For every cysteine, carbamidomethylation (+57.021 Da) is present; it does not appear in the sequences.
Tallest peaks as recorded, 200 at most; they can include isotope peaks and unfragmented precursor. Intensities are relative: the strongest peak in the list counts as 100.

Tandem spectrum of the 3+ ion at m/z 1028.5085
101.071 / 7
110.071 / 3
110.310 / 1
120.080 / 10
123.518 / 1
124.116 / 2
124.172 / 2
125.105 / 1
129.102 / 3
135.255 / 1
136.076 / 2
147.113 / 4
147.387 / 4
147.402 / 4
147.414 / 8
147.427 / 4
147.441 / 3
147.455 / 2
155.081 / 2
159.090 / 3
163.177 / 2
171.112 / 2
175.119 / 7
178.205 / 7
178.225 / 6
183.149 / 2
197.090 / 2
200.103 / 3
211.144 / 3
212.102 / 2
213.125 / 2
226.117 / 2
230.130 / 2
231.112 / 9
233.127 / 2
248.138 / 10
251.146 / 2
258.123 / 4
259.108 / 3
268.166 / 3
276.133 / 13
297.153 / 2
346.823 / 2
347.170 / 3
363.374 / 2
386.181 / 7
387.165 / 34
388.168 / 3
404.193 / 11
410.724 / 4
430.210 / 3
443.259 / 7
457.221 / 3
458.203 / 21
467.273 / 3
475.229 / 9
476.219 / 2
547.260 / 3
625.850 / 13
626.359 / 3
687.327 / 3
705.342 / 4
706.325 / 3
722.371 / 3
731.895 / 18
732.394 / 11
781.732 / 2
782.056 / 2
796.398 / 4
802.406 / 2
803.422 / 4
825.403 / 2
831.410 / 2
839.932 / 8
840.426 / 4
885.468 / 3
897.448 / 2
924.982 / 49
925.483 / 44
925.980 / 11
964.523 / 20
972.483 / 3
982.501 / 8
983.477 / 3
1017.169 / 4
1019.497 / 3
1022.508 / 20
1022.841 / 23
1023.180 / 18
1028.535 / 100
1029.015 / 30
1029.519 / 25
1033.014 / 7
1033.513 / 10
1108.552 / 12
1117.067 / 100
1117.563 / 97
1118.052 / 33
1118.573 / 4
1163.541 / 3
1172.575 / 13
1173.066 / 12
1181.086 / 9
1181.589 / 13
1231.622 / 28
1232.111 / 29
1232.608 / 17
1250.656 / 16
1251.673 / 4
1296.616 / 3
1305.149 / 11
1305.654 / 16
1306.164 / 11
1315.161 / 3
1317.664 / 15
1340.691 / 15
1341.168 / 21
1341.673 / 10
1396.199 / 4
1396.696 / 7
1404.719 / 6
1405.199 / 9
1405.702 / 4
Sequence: QFQAFTQPATDGLSEPDVFAIAPFRSSR (very strong, 99%)
Mods: none
Chemical formula: C139H207N37O43
Calculated mass: 3082.5148 Da
Backbone bonds with an ion: 15 of 27
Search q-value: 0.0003
Observed mass: 3082.504 Da
Fragment annotation:
- a(1), 101.07
- F immonium, 120.08
- int(GL), 171.11
- y(1), 175.12
- int(QA), 200.10
- int(QP), 226.12
- a(2), 248.14
- b(2)-H2O, 258.12
- b(2)-NH3, 259.11
- b(2), 276.13
- int(QPA), 297.15
- int(FQA), 347.17
- b(3)-H2O, 386.18
- b(3)-NH3, 387.17
- b(3)-NH3 13C, 388.17
- b(3), 404.19
- y(7)++, 410.72
- b(4)-H2O, 457.22
- b(4)-NH3, 458.20
- y(8)++, 467.27
- b(4), 475.23
- y(11)++, 625.85
- y(11)++ 13C, 626.36
- b(6)-H2O, 705.34
- b(6)-NH3, 706.33
- y(13)++, 731.90
- y(13)++ 13C, 732.39
- y(7)-NH3, 803.42
- y(15)-NH3++, 831.41
- y(15)++, 839.93
- y(15)++ 13C, 840.43
- y(17)++, 924.98
- y(17)++ 13C, 925.48
- y(17)++ 13C2, 925.98
- y(18)++, 982.50
- b(9), 1019.50
- prec-H2O+++, 1022.51
- prec-H2O+++ 13C, 1022.84
- prec-H2O+++ 13C2, 1023.18
- y(19)++, 1033.01
- y(19)++ 13C, 1033.51
- y(21)-NH3++, 1108.55
- y(21)++, 1117.07
- y(21)++ 13C, 1117.56
- y(21)++ 13C2, 1118.05
- y(22)-NH3++, 1172.58
- y(22)-NH3++ 13C, 1173.07
- y(22)++, 1181.09
- y(22)++ 13C, 1181.59
- y(23)++, 1231.62
- y(23)++ 13C, 1232.11
- y(23)++ 13C2, 1232.61
- y(24)-NH3++, 1296.62
- y(24)++, 1305.15
- y(24)++ 13C, 1305.65
- y(24)++ 13C2, 1306.16
- y(25)++, 1340.69
- y(26)-NH3++, 1396.20
- y(26)-NH3++ 13C, 1396.70
- y(26)++, 1404.72
- y(26)++ 13C, 1405.20
- y(26)++ 13C2, 1405.70

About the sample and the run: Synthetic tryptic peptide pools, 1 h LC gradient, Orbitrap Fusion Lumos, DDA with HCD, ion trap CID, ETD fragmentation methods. Sample details: run type: standard; material: synthetic tryptic peptide pool. The spectra were recorded with HCD fragmentation. Sample: chemically synthesised peptides.